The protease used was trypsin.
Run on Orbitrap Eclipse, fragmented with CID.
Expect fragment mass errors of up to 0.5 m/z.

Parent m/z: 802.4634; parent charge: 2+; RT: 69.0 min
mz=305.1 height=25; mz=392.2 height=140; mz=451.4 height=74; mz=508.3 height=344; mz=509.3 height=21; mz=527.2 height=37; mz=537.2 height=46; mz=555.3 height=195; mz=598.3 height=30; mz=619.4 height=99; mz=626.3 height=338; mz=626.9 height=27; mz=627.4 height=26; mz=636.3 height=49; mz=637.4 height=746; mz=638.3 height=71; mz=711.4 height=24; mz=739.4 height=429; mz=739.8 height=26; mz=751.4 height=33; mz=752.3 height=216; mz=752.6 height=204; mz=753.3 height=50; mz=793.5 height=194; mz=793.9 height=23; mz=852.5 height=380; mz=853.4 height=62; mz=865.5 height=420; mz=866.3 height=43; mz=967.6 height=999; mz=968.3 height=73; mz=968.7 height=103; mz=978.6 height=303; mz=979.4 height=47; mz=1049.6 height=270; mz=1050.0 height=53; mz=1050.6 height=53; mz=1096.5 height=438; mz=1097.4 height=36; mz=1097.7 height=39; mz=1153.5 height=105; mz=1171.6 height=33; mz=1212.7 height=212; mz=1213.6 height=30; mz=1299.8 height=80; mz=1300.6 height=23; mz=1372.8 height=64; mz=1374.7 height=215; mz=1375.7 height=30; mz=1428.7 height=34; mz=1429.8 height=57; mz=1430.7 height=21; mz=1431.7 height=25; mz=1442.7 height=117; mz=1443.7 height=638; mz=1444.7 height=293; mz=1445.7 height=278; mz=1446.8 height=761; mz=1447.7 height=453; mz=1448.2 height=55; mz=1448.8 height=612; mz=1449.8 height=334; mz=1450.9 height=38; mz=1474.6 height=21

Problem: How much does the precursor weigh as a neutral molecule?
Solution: That works out to 1602.912 Da: (m/z − 1.00728) × 2.

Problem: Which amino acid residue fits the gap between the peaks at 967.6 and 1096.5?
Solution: Here the gap is 128.9, a match for glutamate (E) with its residue mass of 129.0.

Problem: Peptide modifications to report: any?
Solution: Yes, it carries a TMTpro tag on the N-terminus and a TMTpro tag on K9.

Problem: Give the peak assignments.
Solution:
y1 +K[TMTpro]	451.4
y2 +G	508.3
y3 +E	637.4
y4 +D	752.3
y5 +L	865.5
y6 +L	978.6
y7 +A	1049.6
y8 +Y	1212.7
b1 +[TMTpro]-S	392.2
b2 +Y	555.3
b3 +A	626.3
b4 +L	739.4
b5 +L	852.5
b6 +D	967.6
b7 +E	1096.5
b8 +G	1153.5
y3-H2O	619.4
b2-H2O	537.2
a2	527.2
a3	598.3
a4	711.4
p-H2O++	793.5
y2 M+1	509.3
y3 M+1	638.3
b5 M+1	853.4
y5 M+1	866.3
y6 M+1	979.4
b7 M+1	1097.4
y8 M+1	1213.6

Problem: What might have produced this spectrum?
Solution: [TMTpro]-SYALLDEGK[TMTpro]
ID confidence: 99%

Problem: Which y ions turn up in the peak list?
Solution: y1, y2, y3, y4, y5, y6, y7 and y8.

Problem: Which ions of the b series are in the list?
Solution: b1, b2, b3, b4, b5, b6, b7 and b8.